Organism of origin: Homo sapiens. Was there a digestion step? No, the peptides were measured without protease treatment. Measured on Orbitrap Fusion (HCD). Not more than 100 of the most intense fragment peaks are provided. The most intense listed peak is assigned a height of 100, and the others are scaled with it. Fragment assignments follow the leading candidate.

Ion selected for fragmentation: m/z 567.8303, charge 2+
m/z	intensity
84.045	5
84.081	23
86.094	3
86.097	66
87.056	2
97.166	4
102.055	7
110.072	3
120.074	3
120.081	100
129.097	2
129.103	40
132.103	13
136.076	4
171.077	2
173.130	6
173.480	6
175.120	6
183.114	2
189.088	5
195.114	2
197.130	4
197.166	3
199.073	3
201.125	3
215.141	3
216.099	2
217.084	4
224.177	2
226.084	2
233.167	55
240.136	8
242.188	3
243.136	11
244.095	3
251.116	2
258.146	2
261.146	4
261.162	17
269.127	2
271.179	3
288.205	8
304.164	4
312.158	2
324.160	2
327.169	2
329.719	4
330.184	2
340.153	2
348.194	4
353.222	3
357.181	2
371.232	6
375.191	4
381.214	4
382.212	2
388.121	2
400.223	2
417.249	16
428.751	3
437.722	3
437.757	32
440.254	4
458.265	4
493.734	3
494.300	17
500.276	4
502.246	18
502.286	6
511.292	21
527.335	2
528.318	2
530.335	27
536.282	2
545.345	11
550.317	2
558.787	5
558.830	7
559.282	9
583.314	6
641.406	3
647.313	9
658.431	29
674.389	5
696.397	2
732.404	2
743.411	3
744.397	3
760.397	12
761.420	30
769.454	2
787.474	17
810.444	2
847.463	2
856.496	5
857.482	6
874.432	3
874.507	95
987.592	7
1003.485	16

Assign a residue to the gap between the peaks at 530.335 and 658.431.
Gap of 128.096 observed, consistent with residue mass 128.095 for lysine (K).

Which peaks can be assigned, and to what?
84.05 -> imm(E-H2O) | 84.08 -> imm(K-NH3) | 86.10 -> imm(L/I) | 102.06 -> imm(E) | 120.08 -> imm(F) | 132.10 -> y1 | 173.13 -> int LS-CO | 183.11 -> int LS-H2O | 189.09 -> int SE-CO | 199.07 -> int SE-H2O | 201.13 -> int LS | 215.14 -> int LE-CO | 217.08 -> int SE | 233.17 -> a2 | 240.14 -> int EK-H2O | 242.19 -> int KL | 243.14 -> int LE | 258.15 -> int EK | 261.16 -> b2 | 271.18 -> y2-NH3 | 288.21 -> y2 | 329.72 -> y5(2+) | 330.18 -> b3-H2O | 348.19 -> b3 | 353.22 -> int EKL-H2O | 371.23 -> int EKL | 400.22 -> y3-NH3 | 417.25 -> y3 | 428.75 -> y7-H2O(2+) | 437.76 -> y7(2+) | 458.27 -> int LSEK | 494.30 -> y8(2+) | 500.28 -> int EKLE | 502.29 -> b8(2+) | 527.34 -> int KLER | 530.34 -> y4 | 558.83 -> p-H2O(2+) | 641.41 -> y5-NH3 | 658.43 -> y5 | 787.47 -> y6 | 847.46 -> b7 | 856.50 -> y7-H2O | 857.48 -> y7-NH3 | 874.51 -> y7 | 987.59 -> y8

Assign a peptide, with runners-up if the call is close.
FLSEKLERI [firm, 99%]

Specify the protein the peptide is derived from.
Selenoprotein F (SELENOF, O60613), residues 157 to 165.

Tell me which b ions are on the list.
b2, b3, b7 and b8.